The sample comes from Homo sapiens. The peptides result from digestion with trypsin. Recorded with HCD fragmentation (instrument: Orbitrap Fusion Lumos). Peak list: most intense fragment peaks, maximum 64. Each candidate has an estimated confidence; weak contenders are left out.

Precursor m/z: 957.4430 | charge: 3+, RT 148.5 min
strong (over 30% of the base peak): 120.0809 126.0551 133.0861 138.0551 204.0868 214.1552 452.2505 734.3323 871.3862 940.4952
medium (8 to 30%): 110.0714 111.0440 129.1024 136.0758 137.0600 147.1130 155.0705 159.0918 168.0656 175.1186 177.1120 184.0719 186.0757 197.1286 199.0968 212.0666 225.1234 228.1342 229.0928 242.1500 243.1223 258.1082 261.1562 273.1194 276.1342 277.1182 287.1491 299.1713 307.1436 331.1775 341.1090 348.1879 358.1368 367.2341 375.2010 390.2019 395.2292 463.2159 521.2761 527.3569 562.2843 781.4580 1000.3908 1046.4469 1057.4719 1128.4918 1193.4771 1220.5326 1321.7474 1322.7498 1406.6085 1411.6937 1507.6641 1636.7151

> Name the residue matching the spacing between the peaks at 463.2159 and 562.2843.
That is a gap of 99.0684, so it matches valine (V) (residue mass 99.0684).

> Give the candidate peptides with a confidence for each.
QLGLGFASNAFQETWYWHGDVN[+0.9840]SNK [confident]

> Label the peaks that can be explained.
147.1130 y1
261.1562 y2
348.1879 y3
463.2159 y4
562.2843 y5
734.3323 y7
871.3862 y8
1057.4719 y9
1220.5326 y10
1406.6085 y11
1507.6641 y12
1636.7151 y13
242.1500 b2
299.1713 b3
129.1024 y1-H2O
225.1234 b2-NH3
395.2292 b4-NH3
452.2505 b5-NH3
214.1552 a2
228.1342 int(GLG)
273.1194 int(ASN)
276.1342 int(GFA)
375.2010 int(GLGF)
110.0714 imm. H
120.0809 imm. F
136.0758 imm. Y
159.0918 imm. W

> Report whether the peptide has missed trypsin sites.
No, none.

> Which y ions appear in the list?
y1, y2, y3, y4, y5, y7, y8, y9, y10, y11, y12 and y13.

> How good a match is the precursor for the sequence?
The calculated m/z comes out at 957.4438, for an error of -0.8 ppm.

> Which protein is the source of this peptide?
Lysyl oxidase homolog 2 (LOXL2, Q9Y4K0), residues 479 to 503.